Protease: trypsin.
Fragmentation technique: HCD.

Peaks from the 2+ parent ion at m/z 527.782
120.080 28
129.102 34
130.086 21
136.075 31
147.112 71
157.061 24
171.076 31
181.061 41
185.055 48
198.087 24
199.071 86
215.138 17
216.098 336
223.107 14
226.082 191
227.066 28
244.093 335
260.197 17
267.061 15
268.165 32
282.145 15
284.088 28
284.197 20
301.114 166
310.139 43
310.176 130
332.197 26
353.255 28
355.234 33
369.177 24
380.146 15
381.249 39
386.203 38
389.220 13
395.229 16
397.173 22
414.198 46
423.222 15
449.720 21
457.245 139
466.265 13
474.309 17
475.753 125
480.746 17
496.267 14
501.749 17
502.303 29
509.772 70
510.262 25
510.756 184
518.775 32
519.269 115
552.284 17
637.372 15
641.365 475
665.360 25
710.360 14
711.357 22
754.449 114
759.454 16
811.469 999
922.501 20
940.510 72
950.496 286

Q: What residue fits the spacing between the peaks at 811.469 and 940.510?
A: Measured gap 129.041 versus residue mass 129.043: a match to glutamate (E).

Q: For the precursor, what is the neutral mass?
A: Neutral mass = 2 × (m/z − 1.00728) = 1053.549 Da.

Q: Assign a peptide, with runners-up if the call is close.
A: NEGILAFYK
Reliability: confident
Close rivals: none in contention

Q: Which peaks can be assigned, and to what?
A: 147.11 y1 | 310.18 y2 | 457.25 y3 | 641.37 y5 | 754.45 y6 | 811.47 y7 | 940.51 y8 | 244.09 b2 | 301.11 b3 | 414.20 b4 | 129.10 y1-18 | 130.09 y1-17 | 922.50 y8-18 | 226.08 b2-18 | 227.07 b2-17 | 284.09 b3-17 | 397.17 b4-17 | 216.10 a2 | 386.20 a4 | 518.78 prec-18^2 | 519.27 prec-17^2 | 284.20 internal GIL | 332.20 internal LAF | 355.23 internal GILA | 120.08 imm F | 136.08 imm Y

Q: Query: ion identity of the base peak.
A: The peak at m/z 811.469 is assigned to y7, which represents the last 7 residues (GILAFYK), charge 1+.

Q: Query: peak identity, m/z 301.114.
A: The peak at m/z 301.114 belongs to b3, i.e. the first 3 residues (NEG), charge 1+.